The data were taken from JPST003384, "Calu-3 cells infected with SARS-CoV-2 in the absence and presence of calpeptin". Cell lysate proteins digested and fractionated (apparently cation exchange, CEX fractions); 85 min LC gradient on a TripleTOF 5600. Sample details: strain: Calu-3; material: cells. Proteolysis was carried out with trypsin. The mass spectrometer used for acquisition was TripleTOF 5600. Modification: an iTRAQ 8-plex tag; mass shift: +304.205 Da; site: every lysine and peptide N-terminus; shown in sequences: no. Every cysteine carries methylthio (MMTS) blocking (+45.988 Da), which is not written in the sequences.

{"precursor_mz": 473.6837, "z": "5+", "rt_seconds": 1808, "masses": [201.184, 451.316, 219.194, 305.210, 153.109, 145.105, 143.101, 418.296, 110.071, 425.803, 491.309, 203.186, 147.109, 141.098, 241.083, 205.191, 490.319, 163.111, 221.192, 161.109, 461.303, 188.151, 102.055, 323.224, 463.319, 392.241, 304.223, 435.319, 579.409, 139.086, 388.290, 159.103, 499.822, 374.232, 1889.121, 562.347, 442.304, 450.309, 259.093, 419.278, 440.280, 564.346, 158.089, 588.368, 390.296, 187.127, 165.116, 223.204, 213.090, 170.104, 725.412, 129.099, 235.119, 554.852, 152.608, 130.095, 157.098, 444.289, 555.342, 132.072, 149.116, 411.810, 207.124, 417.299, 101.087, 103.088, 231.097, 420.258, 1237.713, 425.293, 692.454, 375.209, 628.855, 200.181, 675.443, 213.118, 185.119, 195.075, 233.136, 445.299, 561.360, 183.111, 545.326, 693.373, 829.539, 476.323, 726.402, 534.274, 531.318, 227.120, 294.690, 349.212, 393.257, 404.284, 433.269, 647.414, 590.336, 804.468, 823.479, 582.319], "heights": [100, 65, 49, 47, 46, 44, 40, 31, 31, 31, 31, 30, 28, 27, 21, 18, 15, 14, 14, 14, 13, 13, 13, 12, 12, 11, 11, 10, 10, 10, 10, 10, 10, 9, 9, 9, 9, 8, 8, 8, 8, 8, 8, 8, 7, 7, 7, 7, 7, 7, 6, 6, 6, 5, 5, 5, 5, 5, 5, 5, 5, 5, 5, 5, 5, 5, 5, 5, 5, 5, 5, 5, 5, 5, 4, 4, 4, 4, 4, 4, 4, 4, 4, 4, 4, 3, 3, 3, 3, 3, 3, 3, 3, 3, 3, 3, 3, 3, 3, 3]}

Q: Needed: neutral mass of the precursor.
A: Mass (neutral) 2363.382 Da, computed as (m/z − 1.00728) × 5.

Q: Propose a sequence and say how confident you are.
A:
  LKEEEEDKK	0.90

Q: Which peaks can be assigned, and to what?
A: 102.055 imm. E | 305.210 intact tag | 390.296 a1 | 418.296 b1 | 425.803 b2^2 | 451.316 y1 | 490.319 b3^2 | 491.309 y3-NH3^2 | 499.822 y3^2 | 554.852 b4^2 | 555.342 y4-H2O^2 | 564.346 y4^2 | 1237.713 b5

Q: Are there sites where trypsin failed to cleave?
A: Total missed: 2 (after K2 and K8).

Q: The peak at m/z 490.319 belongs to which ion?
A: m/z 490.319 is labelled b3^2, which refers to the first 3 residues (LKE), charge 2+.